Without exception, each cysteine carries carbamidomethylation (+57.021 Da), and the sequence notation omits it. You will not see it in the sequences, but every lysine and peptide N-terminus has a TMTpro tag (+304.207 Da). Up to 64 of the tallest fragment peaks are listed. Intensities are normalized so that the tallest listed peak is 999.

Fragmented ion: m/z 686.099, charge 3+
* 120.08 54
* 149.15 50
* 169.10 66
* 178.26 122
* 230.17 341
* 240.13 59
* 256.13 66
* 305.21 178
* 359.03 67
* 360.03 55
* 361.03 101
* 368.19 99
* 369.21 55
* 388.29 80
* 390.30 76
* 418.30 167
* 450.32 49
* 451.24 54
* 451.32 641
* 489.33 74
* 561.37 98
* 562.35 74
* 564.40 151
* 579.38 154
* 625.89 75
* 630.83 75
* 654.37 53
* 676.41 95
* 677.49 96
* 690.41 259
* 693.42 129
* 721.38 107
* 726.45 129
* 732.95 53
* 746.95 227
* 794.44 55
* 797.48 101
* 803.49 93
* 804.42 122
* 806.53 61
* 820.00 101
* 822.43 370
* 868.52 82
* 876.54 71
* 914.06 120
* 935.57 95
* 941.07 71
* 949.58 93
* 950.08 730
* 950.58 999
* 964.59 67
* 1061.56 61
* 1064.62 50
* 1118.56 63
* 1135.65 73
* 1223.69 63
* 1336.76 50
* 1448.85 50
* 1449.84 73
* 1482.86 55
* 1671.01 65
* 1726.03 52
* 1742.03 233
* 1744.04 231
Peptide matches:
- IAKAEEELIK (near certain)
Chemical formula: C75[13C]21H165N15[15N]6O26
Calculated mass: 2055.2761 Da
Explained intensity: 29%
Bonds covered: 9 of 9
Observed mass: 2055.275 Da
Order not shown by the fragments: none
Interpreted peaks:
451.32	y1
690.41	b7++
746.95	b8++
305.21	tag ion
418.30	b1
564.40	y2
820.00	y9++
561.37	b5++
677.49	y3
935.57	y5
803.49	b9++
390.30	a1
625.89	b6++
489.33	b2
1135.65	y7
806.53	y4
1064.62	y6

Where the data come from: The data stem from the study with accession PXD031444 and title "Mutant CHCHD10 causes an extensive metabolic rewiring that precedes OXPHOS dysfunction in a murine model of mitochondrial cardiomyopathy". Taxonomy: Mus musculus. Proteins were subjected to digestion with trypsin. These are HCD spectra acquired on Orbitrap Fusion Lumos.